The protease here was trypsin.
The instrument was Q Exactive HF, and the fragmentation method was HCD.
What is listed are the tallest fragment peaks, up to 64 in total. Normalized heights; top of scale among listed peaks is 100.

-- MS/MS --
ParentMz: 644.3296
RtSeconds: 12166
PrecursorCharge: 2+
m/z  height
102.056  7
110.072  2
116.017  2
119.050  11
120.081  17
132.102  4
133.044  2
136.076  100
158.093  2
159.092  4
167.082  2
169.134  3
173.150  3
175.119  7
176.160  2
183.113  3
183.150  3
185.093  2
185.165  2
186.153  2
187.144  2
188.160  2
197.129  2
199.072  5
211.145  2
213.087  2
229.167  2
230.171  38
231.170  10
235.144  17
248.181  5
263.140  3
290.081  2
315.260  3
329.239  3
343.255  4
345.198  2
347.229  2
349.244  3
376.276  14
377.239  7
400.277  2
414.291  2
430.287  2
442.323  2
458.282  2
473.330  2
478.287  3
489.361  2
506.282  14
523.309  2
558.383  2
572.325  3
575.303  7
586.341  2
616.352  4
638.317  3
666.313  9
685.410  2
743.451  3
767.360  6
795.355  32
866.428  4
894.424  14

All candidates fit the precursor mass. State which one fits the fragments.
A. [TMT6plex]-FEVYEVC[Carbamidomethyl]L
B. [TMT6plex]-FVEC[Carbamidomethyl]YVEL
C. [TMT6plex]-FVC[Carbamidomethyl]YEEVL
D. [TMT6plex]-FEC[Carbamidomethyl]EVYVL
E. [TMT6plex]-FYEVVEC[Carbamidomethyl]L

[TMT6plex]-FEC[Carbamidomethyl]EVYVL, listed as D.

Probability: 0.99
Peaks accounted for: y1 (132.102) | y2 (231.170) | b1 (377.239) | b2 (506.282) | b3 (666.313) | b4 (795.355) | b5 (894.424) | a1 (349.244) | a2 (478.287) | a3 (638.317) | a4 (767.360) | a5 (866.428) | internal-VY-CO (235.144) | internal-VY (263.140) | internal-EC[Carbamidomethyl] (290.081) | E immonium (102.056) | F immonium (120.081) | C(cam) immonium (133.044) | Y immonium (136.076) | tag ion (230.171)